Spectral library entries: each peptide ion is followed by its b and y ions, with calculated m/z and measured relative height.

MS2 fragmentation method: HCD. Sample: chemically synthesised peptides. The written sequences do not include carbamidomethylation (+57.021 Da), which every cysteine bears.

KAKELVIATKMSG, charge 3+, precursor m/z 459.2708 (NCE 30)
163.071	12	y2
200.139	8	b2
262.131	2	y5^2
285.684	7	b5^2
294.112	5	y3
297.649	3	y6^2
328.234	15	b3
335.218	22	b6^2
354.191	8	y7^2
391.760	5	b7^2
422.207	23	y4
457.277	6	b4
460.268	14	y9^2
523.254	59	y5
570.361	28	b5
594.292	100	y6
669.429	71	b6
707.376	49	y7
782.513	6	b7
806.444	4	y8
853.551	2	b8

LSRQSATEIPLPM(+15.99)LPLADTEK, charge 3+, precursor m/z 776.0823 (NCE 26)
147.113	1	y1
201.123	1	b2
276.155	1	y2
322.180	1	b6^2
357.224	1	b3
372.704	1	b7^2
377.203	2	y3
387.206	2	y7^2
437.225	16	b8^2
443.748	1	y8^2
492.230	2	y4
493.767	14	b9^2
517.265	1	y9^2
542.293	23	b10^2
563.267	1	y5
565.792	100	y10^2
572.315	1	b5
598.835	4	b11^2
622.334	1	y11^2
643.352	2	b6
647.362	1	b12^2
670.860	39	y12^2
676.351	1	y6
720.879	2	b13^2
727.402	3	y13^2
744.400	2	b7
773.404	17	y7
873.442	27	b8
886.488	4	y8
986.527	41	b9
1033.523	2	y9
1083.579	1	b10
1130.576	33	y10
1196.663	20	b11
1243.660	2	y11
1340.713	14	y12

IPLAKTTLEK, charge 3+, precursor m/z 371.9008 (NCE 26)
147.113	15	y1
211.144	20	b2
245.647	1	y4^2
276.155	7	y2
296.171	1	y5^2
360.219	4	y6^2
389.239	6	y3
395.737	14	y7^2
452.279	32	y8^2
490.287	9	y4
500.806	100	y9^2
591.335	17	y5
719.430	14	y6
725.456	3	b7
790.467	47	y7
903.551	14	y8

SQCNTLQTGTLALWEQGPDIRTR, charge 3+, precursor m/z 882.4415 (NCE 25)
216.098	55	b2
273.180	8	y4^2
376.129	27	b3
407.730	3	y7^2
471.759	3	y8^2
490.171	4	b4
536.281	5	y9^2
545.352	8	y4
591.219	12	b5
629.320	6	y10^2
685.862	3	y11^2
704.303	5	b6
721.381	4	y12^2
777.923	3	y13^2
828.447	4	y14^2
832.362	2	b7
856.958	30	y15^2
907.481	48	y16^2
933.409	3	b8
971.511	78	y17^2
1028.053	67	y18^2
1071.554	1	y9
1078.577	36	y19^2
1135.598	46	y20^2
1215.613	100	y21^2

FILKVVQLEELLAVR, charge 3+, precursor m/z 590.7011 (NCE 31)
175.119	19	y1
261.160	35	b2
274.187	18	y2
286.200	4	y5^2
345.224	59	y3
374.244	7	b3
414.771	16	b7^2
458.309	83	y4
471.313	6	b8^2
502.339	8	b4
535.834	9	b9^2
571.393	59	y5
600.355	6	b10^2
601.407	8	b5
698.930	5	y12^2
700.435	100	y6
755.472	50	y13^2
812.014	4	y14^2
828.534	40	b7
829.478	52	y7
941.618	19	b8
942.562	32	y8
1070.620	13	y9
1070.661	13	b9
1169.689	5	y10
1199.703	14	b10

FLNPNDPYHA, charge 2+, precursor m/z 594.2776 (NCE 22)
227.114	2	y2
261.160	38	b2
375.203	47	b3
407.180	6	y7^2
464.201	68	y8^2
487.230	13	y4
520.743	3	y9^2
549.754	4	b9^2
602.257	4	y5
701.325	7	b6
716.300	5	y6
813.353	100	y7
927.396	62	y8

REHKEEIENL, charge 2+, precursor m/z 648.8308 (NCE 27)
246.145	24	y2
286.151	10	b2
375.187	13	y3
405.199	9	b6^2
423.210	16	b3
461.741	34	b7^2
526.262	78	b8^2
551.305	15	b4
583.283	100	b9^2
680.347	10	b5
809.390	20	b6
922.474	53	b7
1051.517	47	b8

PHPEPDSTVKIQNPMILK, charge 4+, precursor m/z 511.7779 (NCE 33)
147.113	23	y1
231.111	2	b4^2
235.119	100	b2
260.197	21	y2
279.637	5	b5^2
301.191	18	y5^2
332.172	1	b3
337.151	8	b6^2
373.281	11	y3
461.214	38	b4
504.321	8	y4
528.632	1	y14^3
542.831	12	y9^2
592.365	7	y10^2
601.374	34	y5
642.889	5	y11^2
665.344	3	b12^2
673.294	7	b6
686.405	9	y12^2
715.417	9	y6
722.365	5	b13^2
743.919	5	y13^2
760.326	2	b7
792.445	2	y14^2
836.412	1	b15^2
861.374	1	b8
949.496	2	b17^2
956.560	14	y8
960.442	4	b9
1084.655	4	y9

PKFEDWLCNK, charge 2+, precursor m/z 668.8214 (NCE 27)
147.113	7	y1
226.155	65	b2
261.156	14	y2
373.223	20	b3
421.186	27	y3
502.266	8	b4
534.270	13	y4
538.747	1	b8^2
556.247	1	y8^2
595.769	1	b9^2
617.293	28	b5
620.295	47	y9^2
720.350	35	y5
803.372	7	b6
835.377	20	y6
916.456	14	b7
964.419	26	y7
1076.487	10	b8
1111.488	100	y8
1190.530	6	b9
1239.583	6	y9

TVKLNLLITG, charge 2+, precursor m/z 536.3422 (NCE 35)
177.087	100	y2
201.123	8	b2
278.676	1	b5^2
290.171	6	y3
329.218	3	b3
335.218	5	b6^2
391.760	1	b7^2
442.302	11	b4
498.826	1	b9^2
556.345	16	b5
669.429	64	b6
782.513	34	b7
871.561	2	y8
895.598	5	b8

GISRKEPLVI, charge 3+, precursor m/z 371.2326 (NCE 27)
132.102	100	y1
171.113	11	b2
231.170	10	y2
336.195	11	b6^2
384.722	21	b7^2
427.777	35	y7^2
441.264	55	b8^2
490.798	25	b9^2
542.341	9	b5
671.383	40	b6
881.520	15	b8

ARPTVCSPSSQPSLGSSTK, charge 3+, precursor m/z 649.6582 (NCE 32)
147.113	9	y1
228.146	5	b2
343.176	3	b6^2
386.692	5	b7^2
388.711	28	y8^2
422.225	4	y4
435.219	6	b8^2
478.735	8	b9^2
479.246	14	y5
522.251	4	b10^2
525.314	13	b5
586.280	6	b11^2
588.299	13	y12^2
679.362	12	y7
685.345	15	b6
772.377	46	b7
776.415	100	y8
956.462	12	b9
991.505	8	y10
1043.494	7	b10
1078.537	6	y11
1171.552	9	b11
1175.590	7	y12

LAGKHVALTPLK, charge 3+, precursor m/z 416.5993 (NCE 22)
147.113	16	y1
179.128	1	y3^2
185.128	26	b2
229.652	1	y4^2
242.150	1	b3
254.156	4	b5^2
260.197	1	y2
286.194	1	y5^2
303.690	13	b6^2
321.713	1	y6^2
339.208	18	b7^2
357.250	15	y3
370.245	2	b4
371.247	6	y7^2
395.750	5	b8^2
439.777	19	y8^2
446.274	10	b9^2
458.297	10	y4
494.801	7	b10^2
503.824	2	y9^2
507.304	7	b5
532.335	77	y10^2
551.343	6	b11^2
567.853	100	y11^2
571.381	14	y5
606.372	3	b6
642.419	16	y6
677.409	2	b7
741.487	4	y7
878.546	4	y8
891.541	2	b9
988.594	1	b10

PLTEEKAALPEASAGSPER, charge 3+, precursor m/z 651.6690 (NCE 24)
175.119	7	y1
211.144	21	b2
312.192	4	b3
387.691	3	y8^2
401.214	7	y3
420.727	4	b8^2
441.234	4	b4
477.269	19	b9^2
488.246	9	y4
500.738	100	y10^2
525.795	6	b10^2
545.268	54	y5
557.280	7	y11^2
570.277	11	b5
590.316	24	b11^2
616.305	44	y6
625.835	27	b12^2
669.351	17	b13^2
703.337	38	y7
704.870	9	b14^2
774.374	30	y8
840.446	10	b8
871.931	33	y17^2
903.417	9	y9
953.530	35	b9
1000.469	24	y10